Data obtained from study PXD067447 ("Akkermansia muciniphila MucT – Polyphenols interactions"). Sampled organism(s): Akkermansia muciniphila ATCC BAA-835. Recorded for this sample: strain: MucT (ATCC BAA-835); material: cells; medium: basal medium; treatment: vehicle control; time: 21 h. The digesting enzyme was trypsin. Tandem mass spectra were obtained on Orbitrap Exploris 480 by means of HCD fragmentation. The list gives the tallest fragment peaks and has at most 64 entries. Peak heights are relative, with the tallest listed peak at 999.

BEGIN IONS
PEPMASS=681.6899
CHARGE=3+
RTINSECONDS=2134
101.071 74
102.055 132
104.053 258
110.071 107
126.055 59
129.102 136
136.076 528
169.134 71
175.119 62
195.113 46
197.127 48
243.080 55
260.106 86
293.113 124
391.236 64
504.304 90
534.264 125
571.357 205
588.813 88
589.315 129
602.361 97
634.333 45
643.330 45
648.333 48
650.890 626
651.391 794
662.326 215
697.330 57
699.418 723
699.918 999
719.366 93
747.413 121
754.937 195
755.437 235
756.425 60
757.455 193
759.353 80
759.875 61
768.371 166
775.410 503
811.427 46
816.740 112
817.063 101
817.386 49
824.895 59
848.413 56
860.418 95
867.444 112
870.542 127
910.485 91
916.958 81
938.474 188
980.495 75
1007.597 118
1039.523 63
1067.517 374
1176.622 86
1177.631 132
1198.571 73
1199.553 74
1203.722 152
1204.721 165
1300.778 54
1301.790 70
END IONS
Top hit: M(+15.99)GHIELAVPVSHIWFYK [highly likely]
Modified residues: oxidation on M1
Monoisotopic mass: 2042.0448 Da
Precursor mass error: +1.5 ppm
Matched intensity: 17%
Bond coverage: 5 of 16
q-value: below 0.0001
Protein match: DNA-directed RNA polymerase subunit beta' (rpoC, B2UQY1)
Protein's organism: Akkermansia muciniphila
Order not shown by the fragments: M1-L6, P9-V10, S11-I13, W14-K17
Annotated peaks: 102.06 (imm. E), 104.05 (imm. M), 110.07 (imm. H), 129.10 (y1-H2O), 136.08 (imm. Y), 588.81 (y9++), 643.33 (y4), 697.33 (b6), 768.37 (b7), 867.44 (b8), 980.50 (y7), 1176.62 (y9)
Looks chimeric with: YRVDGALYEMQPPPVHLSVPVISR (4+, m/z 681.62): 175.12 (y1), 534.26 (b4), 571.36 (y5), 662.33 (b6), 757.46 (y7), 775.41 (b7), 870.54 (y8), 938.47 (b8), 1007.60 (y9), 1067.52 (b9), 1203.72 (y11), 1300.78 (y12)